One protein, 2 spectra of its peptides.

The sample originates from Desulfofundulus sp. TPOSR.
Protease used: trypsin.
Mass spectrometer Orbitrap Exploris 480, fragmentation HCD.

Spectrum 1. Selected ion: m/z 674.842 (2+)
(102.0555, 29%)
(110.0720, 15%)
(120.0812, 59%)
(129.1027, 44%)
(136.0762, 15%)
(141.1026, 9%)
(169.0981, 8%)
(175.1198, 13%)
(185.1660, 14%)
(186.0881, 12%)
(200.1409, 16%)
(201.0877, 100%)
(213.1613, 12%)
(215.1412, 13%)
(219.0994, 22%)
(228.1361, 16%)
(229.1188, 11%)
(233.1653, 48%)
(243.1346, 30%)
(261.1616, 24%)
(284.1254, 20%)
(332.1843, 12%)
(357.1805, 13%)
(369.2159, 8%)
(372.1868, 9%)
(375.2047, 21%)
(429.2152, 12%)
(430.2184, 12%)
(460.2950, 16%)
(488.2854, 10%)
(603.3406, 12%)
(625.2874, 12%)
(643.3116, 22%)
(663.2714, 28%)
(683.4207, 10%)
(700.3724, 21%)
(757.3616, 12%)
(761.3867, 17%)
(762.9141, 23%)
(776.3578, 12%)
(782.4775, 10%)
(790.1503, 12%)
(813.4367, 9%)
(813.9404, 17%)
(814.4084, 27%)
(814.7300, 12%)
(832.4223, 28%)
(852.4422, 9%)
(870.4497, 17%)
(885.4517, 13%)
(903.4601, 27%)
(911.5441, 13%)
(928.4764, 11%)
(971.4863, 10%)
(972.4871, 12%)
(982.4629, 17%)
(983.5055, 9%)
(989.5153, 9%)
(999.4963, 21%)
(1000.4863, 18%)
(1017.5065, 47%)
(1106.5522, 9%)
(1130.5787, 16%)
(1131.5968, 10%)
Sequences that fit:
- FLGGIGDTAANLEA (prob. 0.99)
Explained peaks:
y2-H2O: 201.09
immonium F: 120.08
a2: 233.17
b11: 1017.51
int. LE: 243.13
immonium E: 102.06
b9: 832.42
b10: 903.46
b9-H2O: 814.41
b2: 261.16
y2: 219.10
b11-H2O: 999.50
b4: 375.20
b11-NH3: 1000.49
b8: 761.39
b12: 1130.58
a5: 460.30
int. NL: 228.14
int. NL-CO: 200.14
b10-H2O: 885.45
int. NLE: 357.18
int. LE-CO: 215.14
int. AN: 186.09
y3: 332.18
b5: 488.29
a11: 989.52

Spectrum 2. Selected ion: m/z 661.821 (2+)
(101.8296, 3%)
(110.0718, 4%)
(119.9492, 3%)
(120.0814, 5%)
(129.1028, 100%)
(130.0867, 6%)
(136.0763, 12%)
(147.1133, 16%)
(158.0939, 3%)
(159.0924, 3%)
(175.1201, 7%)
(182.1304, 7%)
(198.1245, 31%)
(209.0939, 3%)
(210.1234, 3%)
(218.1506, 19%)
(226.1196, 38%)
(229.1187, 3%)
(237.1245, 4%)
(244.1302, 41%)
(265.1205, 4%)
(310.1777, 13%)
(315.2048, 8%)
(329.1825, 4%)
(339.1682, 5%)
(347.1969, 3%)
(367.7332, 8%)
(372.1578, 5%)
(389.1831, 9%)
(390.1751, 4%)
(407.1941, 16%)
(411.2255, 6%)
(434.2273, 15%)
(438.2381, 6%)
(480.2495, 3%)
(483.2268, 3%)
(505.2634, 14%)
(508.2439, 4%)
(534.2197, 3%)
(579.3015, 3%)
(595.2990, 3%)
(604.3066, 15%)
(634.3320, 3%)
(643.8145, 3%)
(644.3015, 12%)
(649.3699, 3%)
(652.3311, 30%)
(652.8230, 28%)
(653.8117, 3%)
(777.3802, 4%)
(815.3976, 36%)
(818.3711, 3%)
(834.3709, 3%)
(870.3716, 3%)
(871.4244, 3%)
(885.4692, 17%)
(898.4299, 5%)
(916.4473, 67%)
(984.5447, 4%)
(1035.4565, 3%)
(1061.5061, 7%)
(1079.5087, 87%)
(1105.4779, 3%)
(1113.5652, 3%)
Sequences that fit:
- N[Deamidated]KYTYFASEAK (prob. 0.99)
Explained peaks:
y1-H2O: 129.10
y9: 1079.51
y8: 916.45
b2: 244.13
b2-H2O: 226.12
y7: 815.40
y6: 652.33
y2: 218.15
y1: 147.11
b3: 407.19
y4: 434.23
y10^2: 604.31
y5: 505.26
immonium Y: 136.08
b3-H2O: 389.18
y9-H2O: 1061.51
y1-NH3: 130.09
y8-H2O: 898.43
immonium F: 120.08
int. YT: 265.12
b4: 508.24
int. YT-CO: 237.12
y3-H2O: 329.18
a4: 480.25
b9: 1105.48
int. TYFA: 483.23
b6: 818.37
y10-H2O^2: 595.30
y3: 347.20

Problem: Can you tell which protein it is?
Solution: Rubrerythrin (SAMN02745219_03239, A0A1M6LTK3, Desulfofundulus thermosubterraneus).

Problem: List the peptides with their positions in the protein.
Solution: NKYTYFASEAK (25-35), FLGGIGDTAANLEA (63-76).

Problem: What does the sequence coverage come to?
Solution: Residue count: 25 covered of 178 total (14%).